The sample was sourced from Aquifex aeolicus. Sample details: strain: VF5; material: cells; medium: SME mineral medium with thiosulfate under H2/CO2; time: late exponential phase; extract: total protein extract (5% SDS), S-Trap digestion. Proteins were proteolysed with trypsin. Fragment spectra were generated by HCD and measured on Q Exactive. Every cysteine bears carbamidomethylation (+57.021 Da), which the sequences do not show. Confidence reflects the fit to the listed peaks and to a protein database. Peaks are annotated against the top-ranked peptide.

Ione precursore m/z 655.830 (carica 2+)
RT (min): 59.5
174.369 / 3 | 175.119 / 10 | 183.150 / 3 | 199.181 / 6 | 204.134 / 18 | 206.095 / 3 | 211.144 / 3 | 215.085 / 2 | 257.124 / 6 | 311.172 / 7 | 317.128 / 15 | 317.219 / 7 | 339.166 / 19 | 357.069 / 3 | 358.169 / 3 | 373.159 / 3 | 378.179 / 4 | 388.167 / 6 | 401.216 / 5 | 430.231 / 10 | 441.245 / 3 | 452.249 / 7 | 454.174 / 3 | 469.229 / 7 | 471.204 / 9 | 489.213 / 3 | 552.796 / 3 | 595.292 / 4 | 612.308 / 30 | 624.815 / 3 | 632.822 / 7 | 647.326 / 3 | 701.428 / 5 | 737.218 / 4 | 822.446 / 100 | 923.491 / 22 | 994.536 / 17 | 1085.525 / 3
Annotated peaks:
y1 +R: 175.119
y3 +PE: 401.216
y5 +PN: 612.308
y7 +PI: 822.446
y8 +T: 923.491
y9 +A: 994.536
b3 +MGQ: 317.128
b4 +A: 388.167
b5 +T: 489.213
y5-NH3: 595.292
y10-H2O²⁺: 552.796
b5-H2O: 471.204
precursor-NH3²⁺: 647.326
int. PI-CO: 183.150
int. PI: 211.144
int. GQA: 257.124
Suggested sequence: MGQATPIPNPER
P(correct): 99%
Alternatives: n/a
PTMs: none
Elemental formula: C55H91N17O18S
Theoretical neutral mass: 1309.6449 Da
Intensity explained: 65%
Protein match: Isocitrate dehydrogenase [NADP] (icd, O67480)
Position in protein: 144-155
Order not fixed by the main ion series: M1-Q3, P6-I7, P8-N9, P10-E11